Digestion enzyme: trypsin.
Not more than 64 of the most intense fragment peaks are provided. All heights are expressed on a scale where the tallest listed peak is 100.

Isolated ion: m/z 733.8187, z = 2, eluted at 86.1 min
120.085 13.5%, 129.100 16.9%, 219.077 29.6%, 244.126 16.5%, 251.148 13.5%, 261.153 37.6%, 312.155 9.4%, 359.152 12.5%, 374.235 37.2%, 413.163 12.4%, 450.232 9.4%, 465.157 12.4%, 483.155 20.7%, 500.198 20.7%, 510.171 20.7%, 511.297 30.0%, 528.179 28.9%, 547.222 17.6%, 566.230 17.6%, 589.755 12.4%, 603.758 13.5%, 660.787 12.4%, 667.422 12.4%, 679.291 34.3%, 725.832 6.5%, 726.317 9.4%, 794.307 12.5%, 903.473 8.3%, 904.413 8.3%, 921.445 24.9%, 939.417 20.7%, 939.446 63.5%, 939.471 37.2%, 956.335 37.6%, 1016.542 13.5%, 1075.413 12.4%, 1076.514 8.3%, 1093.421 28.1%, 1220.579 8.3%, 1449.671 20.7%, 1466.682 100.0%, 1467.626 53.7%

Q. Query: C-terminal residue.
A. K = lysine.

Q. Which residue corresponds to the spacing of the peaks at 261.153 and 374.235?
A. It works out to 113.082, which fits leucine or isoleucine (L/I) (residue mass 113.084).

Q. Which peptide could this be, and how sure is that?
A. DMGSHPSEDHLNK
Chance of being right: 0.99

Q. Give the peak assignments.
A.
m/z 219.077: a2
m/z 244.126: y2-NH3
m/z 251.148: int. HL
m/z 261.153: y2
m/z 374.235: y3
m/z 510.171: b5-H2O
m/z 511.297: y4
m/z 528.179: b5
m/z 603.758: b11^2
m/z 921.445: y8-H2O
m/z 939.446: y8
m/z 956.335: b9
m/z 1076.514: y9
m/z 1093.421: b10
m/z 1220.579: y11

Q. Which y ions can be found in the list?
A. y2, y3, y4, y8, y9 and y11.